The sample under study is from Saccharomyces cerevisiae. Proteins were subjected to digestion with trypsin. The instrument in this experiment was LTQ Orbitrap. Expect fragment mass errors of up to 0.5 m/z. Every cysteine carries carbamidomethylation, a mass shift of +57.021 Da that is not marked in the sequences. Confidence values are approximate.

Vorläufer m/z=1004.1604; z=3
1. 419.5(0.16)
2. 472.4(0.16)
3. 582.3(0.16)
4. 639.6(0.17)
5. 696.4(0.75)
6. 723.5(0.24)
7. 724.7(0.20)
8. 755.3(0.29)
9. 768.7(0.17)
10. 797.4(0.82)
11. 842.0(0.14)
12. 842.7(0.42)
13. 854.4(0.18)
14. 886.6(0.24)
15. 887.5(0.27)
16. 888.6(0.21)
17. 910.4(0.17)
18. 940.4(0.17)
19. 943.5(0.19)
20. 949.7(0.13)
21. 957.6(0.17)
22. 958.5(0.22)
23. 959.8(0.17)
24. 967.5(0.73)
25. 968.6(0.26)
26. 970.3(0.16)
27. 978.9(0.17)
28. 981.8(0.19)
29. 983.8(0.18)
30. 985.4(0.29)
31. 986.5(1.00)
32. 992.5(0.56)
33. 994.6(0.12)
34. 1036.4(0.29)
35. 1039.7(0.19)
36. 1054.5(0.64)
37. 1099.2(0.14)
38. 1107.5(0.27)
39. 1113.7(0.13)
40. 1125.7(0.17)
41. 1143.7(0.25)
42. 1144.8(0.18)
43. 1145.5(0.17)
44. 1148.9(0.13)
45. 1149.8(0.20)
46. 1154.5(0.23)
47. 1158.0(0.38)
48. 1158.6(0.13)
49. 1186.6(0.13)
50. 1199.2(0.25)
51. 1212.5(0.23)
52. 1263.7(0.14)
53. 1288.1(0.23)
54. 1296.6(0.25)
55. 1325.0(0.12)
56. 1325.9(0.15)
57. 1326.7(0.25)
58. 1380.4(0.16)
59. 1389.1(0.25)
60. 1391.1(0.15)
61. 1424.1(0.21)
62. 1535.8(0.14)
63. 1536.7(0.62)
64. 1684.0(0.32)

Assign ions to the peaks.
582.3: y5
696.4: y7
797.4: y8
842.7: y25 3+ or b16 2+
910.4: y9
943.5: b18 2+
967.5: y10
968.6: y10 M+1
978.9: b19 2+
994.6: b10
1054.5: y11
1107.5: b22 2+ or y12-H2O
1125.7: y12
1158.0: b23 2+
1186.6: b24 2+
1199.2: y24 2+
1212.5: y13
1296.6: b26 2+
1325.0: b27 2+
1326.7: y14
1380.4: b28-H2O 2+
1389.1: b28 2+
1535.8: b15-H2O

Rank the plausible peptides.
LVSEGKPGILESDDLMNSASGLTGGYGQSK 0.99